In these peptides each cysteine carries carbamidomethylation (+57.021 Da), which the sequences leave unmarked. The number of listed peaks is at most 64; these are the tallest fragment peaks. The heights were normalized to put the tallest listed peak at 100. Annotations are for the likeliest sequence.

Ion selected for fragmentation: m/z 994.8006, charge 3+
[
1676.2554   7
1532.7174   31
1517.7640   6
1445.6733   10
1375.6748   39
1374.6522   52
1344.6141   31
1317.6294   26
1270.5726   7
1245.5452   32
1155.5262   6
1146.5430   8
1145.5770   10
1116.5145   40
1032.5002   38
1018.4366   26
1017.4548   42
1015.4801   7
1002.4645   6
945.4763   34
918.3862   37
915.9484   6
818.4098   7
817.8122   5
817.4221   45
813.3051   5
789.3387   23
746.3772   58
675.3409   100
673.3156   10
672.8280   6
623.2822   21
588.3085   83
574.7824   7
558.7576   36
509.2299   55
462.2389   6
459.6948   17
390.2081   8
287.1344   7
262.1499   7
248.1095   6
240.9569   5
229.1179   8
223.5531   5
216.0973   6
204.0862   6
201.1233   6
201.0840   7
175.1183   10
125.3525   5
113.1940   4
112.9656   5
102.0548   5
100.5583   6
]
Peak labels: 175.1183 [y1 +R], 262.1499 [y2 +S], 390.2081 [y4 +GA], 588.3085 [y6 +PT], 675.3409 [y7 +S], 746.3772 [y8 +A], 817.4221 [y9 +A], 945.4763 [y10 +Q], 1032.5002 [y11 +S], 1145.5770 [y12 +L], 1317.6294 [y14 +GD], 1374.6522 [y15 +G], 1445.6733 [y16 +A], 1532.7174 [y17 +S], 1015.4801 [y11-NH3], 201.1233 [int. LS], 216.0973 [int. SQ], 229.1179 [int. EV], 287.1344 [int. SQA], 102.0548 [imm(E)]
Peptide call: [Acetyl]-M[Oxidation]SYEGPTAEVVEVSAGGDLSQAASPTGASR
How sure: high, 90%
Molecular formula: C123H196N34O50S | Precursor error: +8.0 ppm | Explained intensity: 51% | Cleavages seen: 14 of 29 | From protein: Synemin (SYNM, O15061) | Location: 1140-1169 | Taxon: Homo sapiens

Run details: Sampled organism(s): Homo sapiens. Sample conditions: fraction: 10. Enzyme used for proteolysis: trypsin. Fragmentation = HCD.